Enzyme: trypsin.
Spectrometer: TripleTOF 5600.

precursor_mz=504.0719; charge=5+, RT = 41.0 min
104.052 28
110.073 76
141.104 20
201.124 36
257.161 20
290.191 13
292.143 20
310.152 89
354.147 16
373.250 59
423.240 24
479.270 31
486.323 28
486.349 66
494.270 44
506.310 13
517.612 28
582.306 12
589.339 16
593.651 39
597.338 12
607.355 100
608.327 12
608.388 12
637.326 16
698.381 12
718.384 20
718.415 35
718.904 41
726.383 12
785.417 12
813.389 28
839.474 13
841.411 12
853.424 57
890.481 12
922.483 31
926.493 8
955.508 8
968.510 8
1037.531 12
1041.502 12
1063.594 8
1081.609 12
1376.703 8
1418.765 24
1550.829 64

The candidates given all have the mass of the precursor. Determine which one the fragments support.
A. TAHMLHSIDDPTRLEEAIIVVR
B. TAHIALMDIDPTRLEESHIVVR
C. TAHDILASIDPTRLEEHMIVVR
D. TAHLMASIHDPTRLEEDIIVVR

Best fit: B
The b and y ion matches total 3 for A, 18 for B, 5 for C and 4 for D.

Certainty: 0.99
Fragment assignments:
104.052: imm. M
110.073: imm. H
257.161: y2-NH3
292.143: b3-H2O
310.152: b3
373.250: y3
423.240: b4
479.270: y12+++
486.349: y4
494.270: b5
517.612: y13+++
589.339: b6-H2O
593.651: y15+++
597.338: int(PTRLE)
607.355: b6
637.326: y16+++
718.384: b13++
718.415: y12++
726.383: int(PTRLEE)
839.474: y7
853.424: b8
955.508: y16++
968.510: y8
1063.594: y9-H2O
1081.609: y9
1418.765: y12-NH3
1550.829: y13